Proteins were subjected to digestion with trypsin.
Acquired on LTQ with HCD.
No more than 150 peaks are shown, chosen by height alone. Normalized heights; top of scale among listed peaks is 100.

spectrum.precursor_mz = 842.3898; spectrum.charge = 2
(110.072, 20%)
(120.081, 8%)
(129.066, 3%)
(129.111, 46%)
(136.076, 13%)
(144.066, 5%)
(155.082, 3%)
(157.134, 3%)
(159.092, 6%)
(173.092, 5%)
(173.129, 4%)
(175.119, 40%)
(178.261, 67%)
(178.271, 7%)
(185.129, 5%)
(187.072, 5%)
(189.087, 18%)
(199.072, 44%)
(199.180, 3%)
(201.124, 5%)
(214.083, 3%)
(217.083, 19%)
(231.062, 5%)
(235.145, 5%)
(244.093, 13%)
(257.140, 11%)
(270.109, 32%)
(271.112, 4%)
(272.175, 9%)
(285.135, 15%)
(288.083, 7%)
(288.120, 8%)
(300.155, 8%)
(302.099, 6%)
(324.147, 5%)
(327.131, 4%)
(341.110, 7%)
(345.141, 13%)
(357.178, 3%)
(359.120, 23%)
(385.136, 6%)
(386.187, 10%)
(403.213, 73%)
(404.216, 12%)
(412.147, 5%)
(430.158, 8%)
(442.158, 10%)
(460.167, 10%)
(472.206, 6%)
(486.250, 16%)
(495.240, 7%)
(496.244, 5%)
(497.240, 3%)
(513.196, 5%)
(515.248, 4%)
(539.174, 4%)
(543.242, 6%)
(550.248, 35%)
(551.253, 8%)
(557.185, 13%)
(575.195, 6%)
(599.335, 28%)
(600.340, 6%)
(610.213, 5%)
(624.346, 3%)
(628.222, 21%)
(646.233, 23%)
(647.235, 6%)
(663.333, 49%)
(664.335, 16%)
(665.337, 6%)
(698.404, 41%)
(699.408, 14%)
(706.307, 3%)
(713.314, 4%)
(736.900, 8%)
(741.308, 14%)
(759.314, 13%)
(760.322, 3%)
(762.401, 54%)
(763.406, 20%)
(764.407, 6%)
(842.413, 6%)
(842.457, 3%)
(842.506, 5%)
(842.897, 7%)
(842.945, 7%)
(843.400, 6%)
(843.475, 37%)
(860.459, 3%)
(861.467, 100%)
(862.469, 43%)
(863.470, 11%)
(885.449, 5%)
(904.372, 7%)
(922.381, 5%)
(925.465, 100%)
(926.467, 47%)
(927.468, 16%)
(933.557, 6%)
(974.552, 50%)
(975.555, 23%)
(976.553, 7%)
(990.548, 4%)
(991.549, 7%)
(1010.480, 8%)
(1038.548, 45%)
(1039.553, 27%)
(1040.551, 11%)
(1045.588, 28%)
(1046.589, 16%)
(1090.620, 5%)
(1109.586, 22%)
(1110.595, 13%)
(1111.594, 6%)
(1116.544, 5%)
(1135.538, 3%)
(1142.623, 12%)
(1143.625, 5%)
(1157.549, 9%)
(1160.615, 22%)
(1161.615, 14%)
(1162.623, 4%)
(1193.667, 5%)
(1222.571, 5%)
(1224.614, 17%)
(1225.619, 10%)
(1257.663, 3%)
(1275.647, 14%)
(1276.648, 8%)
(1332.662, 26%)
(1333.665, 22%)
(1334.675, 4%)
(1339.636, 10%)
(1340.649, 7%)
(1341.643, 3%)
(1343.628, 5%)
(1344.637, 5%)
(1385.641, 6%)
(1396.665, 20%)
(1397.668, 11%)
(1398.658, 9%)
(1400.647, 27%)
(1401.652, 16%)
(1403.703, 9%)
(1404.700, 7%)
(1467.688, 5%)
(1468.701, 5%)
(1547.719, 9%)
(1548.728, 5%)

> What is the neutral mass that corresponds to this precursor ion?
Computed: 1682.765 Da. Method: (m/z − 1.00728) × 2.

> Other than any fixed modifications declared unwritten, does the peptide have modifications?
Reportable modification: yes; oxidation on M12.

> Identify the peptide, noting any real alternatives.
DTAGDDALYVLM[+15.9949]PMR
Chance of being right: 99%
Next best: none close

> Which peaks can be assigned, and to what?
| m/z | ion |
|---|---|
| 861.47 | y7-CH4SO+ |
| 925.47 | y7+ |
| 403.21 | y3+ |
| 762.40 | y6+ |
| 974.55 | y8-CH4SO+ |
| 663.33 | y5+ |
| 926.47 | y7+ M+1 |
| 1038.55 | y8+ |
| 199.07 | b2-H2O+ |
| 862.47 | y7-CH4SO+ M+1 |
| 698.40 | y6-CH4SO+ |
| 175.12 | y1+ |
| 550.25 | y4+ |
| 270.11 | b3-H2O+ |
| 1045.59 | y9-CH4SO+ |
| 599.34 | y5-CH4SO+ |
| 1039.55 | y8+ M+1 |
| 1332.66 | y12-CH4SO+ |
| 975.56 | y8-CH4SO+ M+1 |
| 646.23 | b7+ |
| 359.12 | internal-AGDD |
| 1160.62 | y10-CH4SO+ |
| 1109.59 | y9+ |
| 1333.67 | y12-CH4SO+ M+1 |
| 628.22 | b7-H2O+ |
| 763.41 | y6+ M+1 |
| 1396.67 | y12+ |
| 217.08 | b2+ |
| 189.09 | a2+ |
| 1224.61 | y10+ |
| 664.34 | y5+ M+1 |
| 486.25 | y4-CH4SO+ |
| 1046.59 | y9-CH4SO+ M+1 |
| 927.47 | y7+ M+2 |
| 1161.62 | y10-CH4SO+ M+1 |
| 741.31 | b8-H2O+ |
| 1275.65 | y11-CH4SO+ |
| 699.41 | y6-CH4SO+ M+1 |
| 557.19 | b6-H2O+ |
| 759.31 | b8+ |
| 345.14 | b4+ |
| 136.08 | imm. Y |
| 1110.60 | y9+ M+1 |
| 244.09 | internal-AGD |
| 404.22 | y3+ M+1 |
| 863.47 | y7-CH4SO+ M+2 |
| 1040.55 | y8+ M+2 |
| 1397.67 | y12+ M+1 |
| 460.17 | b5+ |
| 1225.62 | y10+ M+1 |
| 1339.64 | y11+ |
| 386.19 | y3-NH3+ |
| 442.16 | b5-H2O+ |
| 1403.70 | y13-CH4SO+ |
| 551.25 | y4+ M+1 |
| 300.16 | internal-DAL |
| 288.12 | b3+ |
| 1276.65 | y11-CH4SO+ M+1 |
| 904.37 | b9-H2O+ |
| 1404.70 | y13-CH4SO+ M+1 |
| 976.55 | y8-CH4SO+ M+2 |
| 1340.65 | y11+ M+1 |
| 288.08 | internal-GDD |
| 575.20 | b6+ |
| 1111.59 | y9+ M+2 |
| 600.34 | y5-CH4SO+ M+1 |
| 665.34 | y5+ M+2 |
| 647.24 | b7+ M+1 |
| 764.41 | y6+ M+2 |
| 302.10 | internal-DDA |
| 1467.69 | y13+ |
| 185.13 | internal-AL |
| 187.07 | internal-DA |
| 173.09 | internal-TA |
| 922.38 | b9+ |
| 231.06 | internal-DD |
| 1468.70 | y13+ M+1 |
| 1334.68 | y12-CH4SO+ M+2 |
| 1162.62 | y10-CH4SO+ M+2 |
| 271.11 | b3-H2O+ M+1 |
| 327.13 | b4-H2O+ |
| 155.08 | internal-TA-H2O |
| 129.07 | internal-AG |
| 157.13 | internal-AL-CO |
| 760.32 | b8+ M+1 |
| 1341.64 | y11+ M+2 |

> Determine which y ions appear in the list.
y1, y3, y4, y5, y6, y7, y8, y9, y10, y11, y12 and y13.